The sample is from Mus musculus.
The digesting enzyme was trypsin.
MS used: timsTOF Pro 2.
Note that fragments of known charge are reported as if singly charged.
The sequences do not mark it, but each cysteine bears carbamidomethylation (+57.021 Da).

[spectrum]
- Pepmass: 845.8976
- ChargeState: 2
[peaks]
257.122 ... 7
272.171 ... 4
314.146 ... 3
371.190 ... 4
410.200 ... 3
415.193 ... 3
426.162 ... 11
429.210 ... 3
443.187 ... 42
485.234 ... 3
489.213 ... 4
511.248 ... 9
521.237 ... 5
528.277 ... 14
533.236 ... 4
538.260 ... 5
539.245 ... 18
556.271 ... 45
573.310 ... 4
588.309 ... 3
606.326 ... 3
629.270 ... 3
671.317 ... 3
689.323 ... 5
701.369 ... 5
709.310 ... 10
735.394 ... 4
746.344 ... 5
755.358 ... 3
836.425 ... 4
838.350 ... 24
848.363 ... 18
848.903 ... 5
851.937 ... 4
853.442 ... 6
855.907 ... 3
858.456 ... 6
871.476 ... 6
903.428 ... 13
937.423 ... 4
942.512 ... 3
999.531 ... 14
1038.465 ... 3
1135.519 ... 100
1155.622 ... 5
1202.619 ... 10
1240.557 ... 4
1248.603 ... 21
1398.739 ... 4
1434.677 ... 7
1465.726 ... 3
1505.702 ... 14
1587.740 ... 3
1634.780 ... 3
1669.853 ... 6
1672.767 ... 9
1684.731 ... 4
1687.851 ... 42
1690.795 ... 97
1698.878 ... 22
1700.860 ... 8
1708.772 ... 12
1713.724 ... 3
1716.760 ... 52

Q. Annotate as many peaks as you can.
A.
ion	m/z
b3	257.12
y2	272.17
b4	314.15
int. AGEL	371.19
a5	415.19
b5-NH3	426.16
b5	443.19
a6	528.28
b6-H2O	538.26
b6-NH3	539.25
b6	556.27
y11 2+	689.32
y5	709.31
y6	838.35
b9	853.44
y7	937.42
y8	1038.47
y9	1135.52
y10	1248.60
y12	1434.68
y13	1505.70
parent	1690.80

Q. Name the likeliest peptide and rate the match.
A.
1. NAAGELPTVECYNPR	99%

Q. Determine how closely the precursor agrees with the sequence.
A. Calculated m/z: 845.8963; error: +1.5 ppm.

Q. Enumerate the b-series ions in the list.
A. b3, b4, b5, b6 and b9.